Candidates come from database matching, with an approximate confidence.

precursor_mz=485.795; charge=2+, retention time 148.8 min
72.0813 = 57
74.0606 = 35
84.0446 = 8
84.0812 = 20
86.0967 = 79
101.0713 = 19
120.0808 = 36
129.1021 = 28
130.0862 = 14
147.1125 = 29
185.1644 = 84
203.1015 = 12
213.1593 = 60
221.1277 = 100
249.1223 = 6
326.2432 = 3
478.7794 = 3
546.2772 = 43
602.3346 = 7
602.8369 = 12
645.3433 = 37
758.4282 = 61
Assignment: VLLVWNAR
Certainty: 90%
PTMs: none; Theoretical neutral mass: 969.5760 Da; Bond coverage: 3 of 7; Protein match: Transcriptional regulator, Cro/CI family (PP_1549, Q88MM2); Protein's organism: Pseudomonas putida; Measured neutral mass: 969.575 Da; Order not fixed by the main ion series: V1-L2, W5-R8
Annotated peaks:
72.0813 = 57 imm. V
74.0606 = 35 unassigned
84.0446 = 8 unassigned
84.0812 = 20 unassigned
86.0967 = 79 imm. L/I
101.0713 = 19 unassigned
120.0808 = 36 unassigned
129.1021 = 28 unassigned
130.0862 = 14 unassigned
147.1125 = 29 unassigned
185.1644 = 84 a2
203.1015 = 12 unassigned
213.1593 = 60 b2
221.1277 = 100 unassigned
249.1223 = 6 unassigned
326.2432 = 3 b3
478.7794 = 3 unassigned
546.2772 = 43 y4
602.3346 = 7 unassigned
602.8369 = 12 unassigned
645.3433 = 37 y5
758.4282 = 61 y6

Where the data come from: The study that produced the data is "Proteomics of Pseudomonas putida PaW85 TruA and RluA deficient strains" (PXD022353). The sample is from Pseudomonas putida KT2440. Experimental condition: strain: PaW85 (KT2440 isogenic); material: whole cells; genotype: wild type; medium: M9 glucose + casamino acids; time: mid-log phase. Enzymatic digestion was performed using trypsin. Note that the instrument was LTQ Orbitrap XL.